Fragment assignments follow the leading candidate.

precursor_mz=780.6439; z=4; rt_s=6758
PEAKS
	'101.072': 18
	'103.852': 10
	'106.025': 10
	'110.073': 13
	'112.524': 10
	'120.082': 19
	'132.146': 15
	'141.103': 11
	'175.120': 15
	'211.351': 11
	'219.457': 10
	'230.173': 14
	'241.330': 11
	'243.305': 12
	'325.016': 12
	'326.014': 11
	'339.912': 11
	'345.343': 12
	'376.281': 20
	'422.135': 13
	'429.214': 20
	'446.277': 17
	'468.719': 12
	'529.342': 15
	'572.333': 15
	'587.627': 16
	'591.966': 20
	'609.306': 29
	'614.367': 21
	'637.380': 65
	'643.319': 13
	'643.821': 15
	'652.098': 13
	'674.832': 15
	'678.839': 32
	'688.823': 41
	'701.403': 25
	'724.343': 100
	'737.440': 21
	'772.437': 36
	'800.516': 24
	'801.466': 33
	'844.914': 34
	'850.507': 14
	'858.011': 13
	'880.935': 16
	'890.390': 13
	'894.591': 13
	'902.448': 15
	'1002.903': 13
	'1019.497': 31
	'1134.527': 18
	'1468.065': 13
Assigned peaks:
175.120,y(1)
446.277,y(4)
614.367,y(6)
701.403,y(7)
772.437,y(8)
1019.497,y(10)
1134.527,y(11)
572.333,b(3)
688.823,b(9)++
724.343,b(10)++
844.914,b(12)++
101.072,Q immonium
110.073,H immonium
120.082,F immonium
230.173,tag ion
Suggested sequence: [+229.1629]-LDNLHSC[+57.0215]FC[+57.0215]ALQALIDSC[+57.0215]ASPASLAR
Estimated probability: 90%
Monoisotopic mass: 3118.5201 Da; Matched intensity: 40%; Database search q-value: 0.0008; Observed mass: 3118.546 Da; Stretches of unproven order: L1-N3, L4-C9, L11-Q12, A13-I15, S17-C18, P21-A22, S23-A25

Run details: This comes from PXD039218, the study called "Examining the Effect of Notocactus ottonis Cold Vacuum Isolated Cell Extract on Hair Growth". Skin proteins extracted, FASP trypsin digestion, TMT 10-plex labelling, basic pH reversed-phase stage-tip fractionation into 12 fractions, LC-MS/MS on Q Exactive. Enzymatic digestion was performed using trypsin. Data were collected with HCD fragmentation on Q Exactive.